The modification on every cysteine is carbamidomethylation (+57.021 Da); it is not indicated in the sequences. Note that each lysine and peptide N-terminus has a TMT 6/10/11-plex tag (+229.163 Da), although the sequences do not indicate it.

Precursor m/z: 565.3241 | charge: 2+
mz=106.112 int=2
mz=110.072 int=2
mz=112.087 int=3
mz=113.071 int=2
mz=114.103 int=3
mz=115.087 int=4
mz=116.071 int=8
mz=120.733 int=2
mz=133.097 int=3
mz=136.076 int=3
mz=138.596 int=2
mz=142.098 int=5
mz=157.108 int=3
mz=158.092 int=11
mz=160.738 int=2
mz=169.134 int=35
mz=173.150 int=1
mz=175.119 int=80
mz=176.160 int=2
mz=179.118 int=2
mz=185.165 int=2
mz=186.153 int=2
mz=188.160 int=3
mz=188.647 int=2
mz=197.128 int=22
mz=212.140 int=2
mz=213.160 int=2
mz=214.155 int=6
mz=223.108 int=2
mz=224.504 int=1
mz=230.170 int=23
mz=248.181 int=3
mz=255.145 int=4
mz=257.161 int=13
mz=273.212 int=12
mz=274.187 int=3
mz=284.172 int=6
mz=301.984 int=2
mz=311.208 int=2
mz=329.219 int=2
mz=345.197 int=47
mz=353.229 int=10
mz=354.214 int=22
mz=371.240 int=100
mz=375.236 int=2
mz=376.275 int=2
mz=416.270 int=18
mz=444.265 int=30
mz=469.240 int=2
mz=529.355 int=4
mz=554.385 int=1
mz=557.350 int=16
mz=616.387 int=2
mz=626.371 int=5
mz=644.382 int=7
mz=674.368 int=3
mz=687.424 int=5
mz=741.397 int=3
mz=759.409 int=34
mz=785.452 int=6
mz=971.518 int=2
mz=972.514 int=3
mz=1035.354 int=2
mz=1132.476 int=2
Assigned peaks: y1 = 175.12; y2 = 274.19; y3 = 371.24; y7 = 785.45; b1 = 345.20; b2 = 444.27; b3 = 557.35; b4 = 644.38; b5 = 759.41; y1-H2O = 157.11; y1-NH3 = 158.09; y2-NH3 = 257.16; y3-H2O = 353.23; y3-NH3 = 354.21; y4-NH3 = 469.24; b4-H2O = 626.37; b5-H2O = 741.40; a2 = 416.27; a3 = 529.36; a4 = 616.39; int. PV-CO = 169.13; int. VL-CO = 185.17; int. PV = 197.13; int. VL = 213.16; imm(R-NH3) = 112.09; cleaved tag = 230.17
Call: DVLSDPVR (prob. 0.99)
Theoretical neutral mass: 1128.6342 Da | Precursor mass error: -0.5 ppm | Matched intensity: 82% | Cleavages seen: 7 of 7 | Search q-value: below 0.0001 | Organism: Drosophila melanogaster | Observed mass: 1128.634 Da | Residues whose order the peaks leave open: none

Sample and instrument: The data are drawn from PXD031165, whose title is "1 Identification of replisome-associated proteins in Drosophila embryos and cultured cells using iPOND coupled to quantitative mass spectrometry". The biological material was derived from Drosophila melanogaster. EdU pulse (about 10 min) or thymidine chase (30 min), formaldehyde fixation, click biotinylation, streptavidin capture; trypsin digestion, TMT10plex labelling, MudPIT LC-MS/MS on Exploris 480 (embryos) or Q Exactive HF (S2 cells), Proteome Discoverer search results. Experimental condition: material: whole embryos; time: 3-5 h after egg laying (post-MZT); extract: iPOND streptavidin pull-down of EdU-labelled nascent chromatin; multiplexed conditions: EdU pulse and thymidine chase replicates. Protein cleavage by trypsin. The peptide ions were fragmented by HCD.